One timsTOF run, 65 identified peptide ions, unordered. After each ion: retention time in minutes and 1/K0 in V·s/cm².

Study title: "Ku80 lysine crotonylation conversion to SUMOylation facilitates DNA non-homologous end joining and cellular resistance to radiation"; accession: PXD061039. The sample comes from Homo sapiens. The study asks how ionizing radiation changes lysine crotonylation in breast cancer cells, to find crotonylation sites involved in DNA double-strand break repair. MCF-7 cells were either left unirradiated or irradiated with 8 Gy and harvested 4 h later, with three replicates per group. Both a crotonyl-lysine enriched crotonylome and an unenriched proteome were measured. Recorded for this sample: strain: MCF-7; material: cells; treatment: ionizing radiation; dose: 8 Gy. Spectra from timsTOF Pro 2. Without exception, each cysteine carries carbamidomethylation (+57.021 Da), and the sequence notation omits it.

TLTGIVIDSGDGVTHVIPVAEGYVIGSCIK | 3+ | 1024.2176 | 78.0 min | 1.270
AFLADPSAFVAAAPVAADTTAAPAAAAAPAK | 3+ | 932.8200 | 76.2 min | 1.262
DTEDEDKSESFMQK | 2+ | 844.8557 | 10.5 min | 1.021
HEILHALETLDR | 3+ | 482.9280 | 30.8 min | 0.804
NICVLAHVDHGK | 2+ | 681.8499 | 10.7 min | 1.016
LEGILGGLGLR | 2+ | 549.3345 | 59.7 min | 0.922
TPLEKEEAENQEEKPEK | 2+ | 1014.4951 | 5.8 min | 1.205
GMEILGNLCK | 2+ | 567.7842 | 40.4 min | 0.907
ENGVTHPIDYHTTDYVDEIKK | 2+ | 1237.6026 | 27.9 min | 1.286
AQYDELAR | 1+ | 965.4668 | 10.2 min | 1.123
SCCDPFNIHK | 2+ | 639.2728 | 15.0 min | 0.934
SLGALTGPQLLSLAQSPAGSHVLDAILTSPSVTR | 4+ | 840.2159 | 83.2 min | 1.099
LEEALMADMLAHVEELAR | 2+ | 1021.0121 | 82.8 min | 1.291
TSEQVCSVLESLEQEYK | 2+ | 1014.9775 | 68.1 min | 1.176
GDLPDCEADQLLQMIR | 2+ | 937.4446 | 76.8 min | 1.128
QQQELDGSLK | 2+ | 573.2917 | 9.0 min | 0.914
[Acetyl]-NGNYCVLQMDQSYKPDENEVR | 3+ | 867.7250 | 42.5 min | 1.035
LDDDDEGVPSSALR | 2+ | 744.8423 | 24.2 min | 0.996
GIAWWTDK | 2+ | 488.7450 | 39.7 min | 0.808
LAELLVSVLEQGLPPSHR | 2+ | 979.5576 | 78.2 min | 1.250
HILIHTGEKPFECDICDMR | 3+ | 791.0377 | 31.4 min | 0.965
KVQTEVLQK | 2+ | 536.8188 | 4.5 min | 0.878
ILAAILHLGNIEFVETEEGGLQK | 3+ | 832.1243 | 77.1 min | 1.080
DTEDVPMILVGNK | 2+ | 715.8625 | 52.0 min | 0.976
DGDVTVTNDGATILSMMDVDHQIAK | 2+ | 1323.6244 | 71.8 min | 1.343
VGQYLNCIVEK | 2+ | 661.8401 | 30.0 min | 0.961
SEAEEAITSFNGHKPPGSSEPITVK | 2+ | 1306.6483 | 31.4 min | 1.317
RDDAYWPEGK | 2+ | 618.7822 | 12.2 min | 0.929
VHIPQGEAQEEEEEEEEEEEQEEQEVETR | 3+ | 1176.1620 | 36.2 min | 1.050
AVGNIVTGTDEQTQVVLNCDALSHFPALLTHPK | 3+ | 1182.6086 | 72.9 min | 1.158
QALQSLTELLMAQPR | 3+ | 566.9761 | 74.9 min | 0.841
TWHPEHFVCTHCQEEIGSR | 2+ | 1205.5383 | 18.8 min | 1.250
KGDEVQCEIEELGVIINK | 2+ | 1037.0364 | 64.2 min | 1.196
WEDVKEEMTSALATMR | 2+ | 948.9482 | 55.8 min | 1.146
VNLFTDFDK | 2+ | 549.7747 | 47.4 min | 0.878
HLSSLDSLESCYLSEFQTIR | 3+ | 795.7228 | 72.7 min | 0.938
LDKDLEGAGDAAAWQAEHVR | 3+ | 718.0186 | 30.7 min | 1.008
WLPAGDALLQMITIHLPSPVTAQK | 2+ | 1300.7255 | 87.2 min | 1.332
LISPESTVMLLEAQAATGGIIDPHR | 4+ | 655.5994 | 80.4 min | 0.920
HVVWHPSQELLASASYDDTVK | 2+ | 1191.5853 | 38.9 min | 1.280
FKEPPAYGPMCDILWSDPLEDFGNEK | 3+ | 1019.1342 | 79.9 min | 1.045
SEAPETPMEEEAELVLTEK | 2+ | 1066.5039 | 66.5 min | 1.225
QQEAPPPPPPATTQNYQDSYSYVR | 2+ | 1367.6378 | 31.4 min | 1.340
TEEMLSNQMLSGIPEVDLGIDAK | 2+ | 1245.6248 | 77.7 min | 1.349
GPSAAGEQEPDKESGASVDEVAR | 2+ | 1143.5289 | 11.9 min | 1.199
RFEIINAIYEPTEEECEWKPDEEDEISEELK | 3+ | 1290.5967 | 68.7 min | 1.137
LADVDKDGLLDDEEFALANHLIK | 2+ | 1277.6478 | 67.2 min | 1.338
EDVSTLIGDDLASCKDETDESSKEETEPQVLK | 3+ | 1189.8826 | 50.2 min | 1.113
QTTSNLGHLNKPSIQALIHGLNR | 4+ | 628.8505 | 41.7 min | 0.945
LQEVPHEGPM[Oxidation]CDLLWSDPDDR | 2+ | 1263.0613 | 44.4 min | 1.281
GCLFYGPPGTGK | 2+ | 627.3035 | 29.0 min | 0.923
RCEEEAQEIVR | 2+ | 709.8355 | 7.2 min | 1.013
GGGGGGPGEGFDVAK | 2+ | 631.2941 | 14.2 min | 0.927
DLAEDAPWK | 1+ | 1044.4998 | 33.2 min | 1.179
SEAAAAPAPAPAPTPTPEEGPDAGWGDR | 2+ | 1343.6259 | 37.3 min | 1.319
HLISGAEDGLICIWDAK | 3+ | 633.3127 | 60.8 min | 0.941
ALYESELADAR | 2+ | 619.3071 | 25.1 min | 0.961
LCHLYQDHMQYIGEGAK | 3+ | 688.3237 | 22.6 min | 0.931
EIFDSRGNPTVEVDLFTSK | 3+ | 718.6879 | 58.2 min | 0.898
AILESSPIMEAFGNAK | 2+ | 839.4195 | 63.7 min | 1.092
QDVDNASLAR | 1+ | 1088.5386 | 7.6 min | 1.157
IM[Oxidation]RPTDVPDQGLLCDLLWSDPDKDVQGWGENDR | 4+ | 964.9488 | 76.6 min | 0.917
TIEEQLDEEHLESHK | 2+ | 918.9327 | 17.1 min | 1.141
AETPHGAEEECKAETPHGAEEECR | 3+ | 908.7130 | 5.9 min | 1.035
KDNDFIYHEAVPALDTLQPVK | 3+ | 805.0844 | 54.0 min | 0.940